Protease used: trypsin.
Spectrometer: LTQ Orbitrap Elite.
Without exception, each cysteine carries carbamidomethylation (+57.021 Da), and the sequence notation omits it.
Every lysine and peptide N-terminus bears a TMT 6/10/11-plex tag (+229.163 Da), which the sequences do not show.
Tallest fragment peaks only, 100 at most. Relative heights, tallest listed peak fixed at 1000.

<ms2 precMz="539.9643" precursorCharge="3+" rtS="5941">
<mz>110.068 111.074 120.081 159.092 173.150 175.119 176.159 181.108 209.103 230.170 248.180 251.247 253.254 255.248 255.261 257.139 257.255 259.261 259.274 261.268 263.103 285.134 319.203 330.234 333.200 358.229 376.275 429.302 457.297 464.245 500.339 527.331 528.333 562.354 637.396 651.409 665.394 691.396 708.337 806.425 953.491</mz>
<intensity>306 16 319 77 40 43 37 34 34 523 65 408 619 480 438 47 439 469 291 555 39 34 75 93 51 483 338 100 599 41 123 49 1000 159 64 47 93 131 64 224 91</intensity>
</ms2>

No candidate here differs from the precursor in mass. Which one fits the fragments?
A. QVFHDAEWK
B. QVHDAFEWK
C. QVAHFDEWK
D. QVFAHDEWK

(C)
A count of matched b and y ions gives 6 for A, 6 for B, 11 for C and 7 for D.

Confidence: confident
Assignments: F immonium = 120.081, W immonium = 159.092, AH-CO internal = 181.108, AH internal = 209.103, whole tag = 230.170, HF-CO internal = 257.139, FD internal = 263.103, HF internal = 285.134, a1 = 330.234, b4 2+ = 333.200, b1 = 358.229, y1 = 376.275, a2 = 429.302, b2 = 457.297, b6 2+ = 464.245, a3 = 500.339, b3 = 528.333, y2 = 562.354, a4 = 637.396, b4 = 665.394, y3 = 691.396, y4 = 806.425, y5 = 953.491